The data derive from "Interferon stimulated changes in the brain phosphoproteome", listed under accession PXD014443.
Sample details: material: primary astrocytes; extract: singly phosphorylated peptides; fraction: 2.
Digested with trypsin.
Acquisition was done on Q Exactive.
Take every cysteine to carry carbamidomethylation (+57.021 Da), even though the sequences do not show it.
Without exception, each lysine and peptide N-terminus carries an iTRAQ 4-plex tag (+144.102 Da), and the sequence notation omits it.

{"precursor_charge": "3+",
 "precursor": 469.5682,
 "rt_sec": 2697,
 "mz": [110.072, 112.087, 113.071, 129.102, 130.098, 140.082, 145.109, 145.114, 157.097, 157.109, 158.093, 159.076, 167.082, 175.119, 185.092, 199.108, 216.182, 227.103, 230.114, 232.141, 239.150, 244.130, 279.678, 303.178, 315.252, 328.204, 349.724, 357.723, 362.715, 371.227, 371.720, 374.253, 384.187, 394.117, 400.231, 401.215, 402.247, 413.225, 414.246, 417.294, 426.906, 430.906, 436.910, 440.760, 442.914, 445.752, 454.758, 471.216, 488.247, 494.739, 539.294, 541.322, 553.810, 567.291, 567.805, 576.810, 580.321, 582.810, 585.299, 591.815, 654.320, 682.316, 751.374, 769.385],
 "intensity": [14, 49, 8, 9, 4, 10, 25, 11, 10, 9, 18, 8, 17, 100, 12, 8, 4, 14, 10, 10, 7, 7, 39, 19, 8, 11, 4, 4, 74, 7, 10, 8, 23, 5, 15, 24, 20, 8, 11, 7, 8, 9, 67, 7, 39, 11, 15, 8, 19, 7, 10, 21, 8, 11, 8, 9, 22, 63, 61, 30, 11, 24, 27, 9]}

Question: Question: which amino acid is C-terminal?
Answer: Arginine, R.

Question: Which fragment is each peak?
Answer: {"imm R-NH3": 112.087, "whole tag": 145.109, "internal PS-CO": 157.097, "y1-H2O": 157.109, "y1-NH3": 158.093, "internal PS-H2O": 167.082, "y1": 175.119, "internal PS": 185.092, "internal PE-CO": 199.108, "internal PE": 227.103, "b1": 232.141, "b4++": 279.678, "b2": 303.178, "b5++": 328.204, "b6-H3PO4++": 362.715, "a3": 374.253, "y3-NH3": 384.187, "y3": 401.215, "b3": 402.247, "precursor-H3PO4+++": 436.910, "b8-H3PO4++": 454.758, "y4-NH3": 471.216, "y4": 488.247, "b8-H2O++": 494.739, "y10-H3PO4++": 539.294, "b4-NH3": 541.322, "y5-H2O": 567.291, "b10-H3PO4++": 567.805, "y5": 585.299, "y6-H3PO4": 654.320, "y7-H3PO4": 751.374}

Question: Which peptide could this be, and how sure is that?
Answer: SAVRPS[Phospho]PSPER [99%]

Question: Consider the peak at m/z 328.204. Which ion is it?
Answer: The ion at m/z 328.204 is b5++, corresponding to the first 5 residues (SAVRP), charge 2+.

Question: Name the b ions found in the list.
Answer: b1, b2, b3, b4 and b5.